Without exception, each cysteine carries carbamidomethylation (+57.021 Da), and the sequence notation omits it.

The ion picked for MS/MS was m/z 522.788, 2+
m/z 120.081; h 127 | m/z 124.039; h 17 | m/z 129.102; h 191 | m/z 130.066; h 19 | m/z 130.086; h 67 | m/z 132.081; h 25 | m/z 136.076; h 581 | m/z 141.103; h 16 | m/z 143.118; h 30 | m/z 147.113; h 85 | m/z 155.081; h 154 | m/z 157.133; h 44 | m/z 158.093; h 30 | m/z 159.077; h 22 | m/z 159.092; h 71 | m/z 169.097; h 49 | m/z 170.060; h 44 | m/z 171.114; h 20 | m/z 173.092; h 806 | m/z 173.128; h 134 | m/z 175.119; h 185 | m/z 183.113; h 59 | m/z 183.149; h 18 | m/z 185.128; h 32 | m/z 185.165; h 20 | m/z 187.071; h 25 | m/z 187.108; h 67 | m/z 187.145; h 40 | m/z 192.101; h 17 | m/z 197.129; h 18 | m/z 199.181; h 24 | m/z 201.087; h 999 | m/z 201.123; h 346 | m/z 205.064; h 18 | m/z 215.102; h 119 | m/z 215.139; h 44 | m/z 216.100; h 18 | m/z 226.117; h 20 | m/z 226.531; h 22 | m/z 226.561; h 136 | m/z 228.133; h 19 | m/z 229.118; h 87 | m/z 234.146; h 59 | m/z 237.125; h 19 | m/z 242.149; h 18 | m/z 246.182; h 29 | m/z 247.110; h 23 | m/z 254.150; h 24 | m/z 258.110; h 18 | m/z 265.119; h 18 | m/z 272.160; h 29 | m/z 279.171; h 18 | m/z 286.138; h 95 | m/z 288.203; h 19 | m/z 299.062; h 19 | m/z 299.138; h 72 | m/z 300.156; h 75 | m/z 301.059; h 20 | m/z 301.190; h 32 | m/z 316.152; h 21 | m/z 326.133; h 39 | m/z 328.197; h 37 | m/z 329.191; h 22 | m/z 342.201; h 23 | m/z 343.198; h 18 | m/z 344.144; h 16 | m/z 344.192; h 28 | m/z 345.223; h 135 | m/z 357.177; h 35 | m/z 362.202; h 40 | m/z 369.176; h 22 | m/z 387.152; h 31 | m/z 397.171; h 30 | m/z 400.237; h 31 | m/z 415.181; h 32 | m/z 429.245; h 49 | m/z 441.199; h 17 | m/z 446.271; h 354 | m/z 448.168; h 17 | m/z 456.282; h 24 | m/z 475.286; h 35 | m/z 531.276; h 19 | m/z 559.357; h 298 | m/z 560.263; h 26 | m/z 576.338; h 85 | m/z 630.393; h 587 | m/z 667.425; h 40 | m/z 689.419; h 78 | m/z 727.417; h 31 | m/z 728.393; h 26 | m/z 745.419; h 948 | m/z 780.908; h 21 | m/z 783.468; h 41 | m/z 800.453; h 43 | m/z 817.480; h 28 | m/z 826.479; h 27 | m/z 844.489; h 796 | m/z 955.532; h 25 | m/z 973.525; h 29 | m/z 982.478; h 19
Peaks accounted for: 175.12 y1 +R | 288.20 y2 +L | 345.22 y3 +G | 446.27 y4 +T | 559.36 y5 +L | 630.39 y6 +A | 745.42 y7 +D | 844.49 y8 +V | 973.53 y9 +E | 201.09 b2 +AE | 300.16 b3 +V | 415.18 b4 +D | 158.09 y1-NH3 | 328.20 y3-NH3 | 429.25 y4-NH3 | 728.39 y7-NH3 | 826.48 y8-H2O | 397.17 b4-H2O | 173.09 a2 | 272.16 a3 | 143.12 int. GL-CO | 157.13 int. AL-CO | 159.08 int. TG | 171.11 int. GL | 185.13 int. AL | 187.07 int. DA | 187.11 int. VD-CO | 187.15 int. LT-CO | 197.13 int. LT-H2O | 201.12 int. EV-CO | 215.10 int. VD | 215.14 int. LT | 229.12 int. EV | 286.14 int. VDA | 326.13 int. EVD-H2O | 343.20 int. ALTG | 344.14 int. EVD
Call: AEVDALTGLR
Conf.: 99%
Calculated monoisotopic mass: 1043.5611 Da
Share of listed intensity explained: 68%
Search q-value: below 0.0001

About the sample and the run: The material is from Fervidobacterium pennivorans DSM 9078. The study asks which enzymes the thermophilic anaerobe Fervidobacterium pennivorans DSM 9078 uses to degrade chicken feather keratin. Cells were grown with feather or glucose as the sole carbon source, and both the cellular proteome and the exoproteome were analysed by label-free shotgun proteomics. Proteins were extracted by bead-beating, briefly run into SDS-PAGE as a single band, alkylated and digested with trypsin. Peptides were analysed on an Orbitrap Exploris 480 in data-dependent mode and quantified by spectral counting. Experimental condition: strain: DSM 9078; genome: CP003260. The sample was digested using trypsin. The measurements were made on Orbitrap Exploris 480.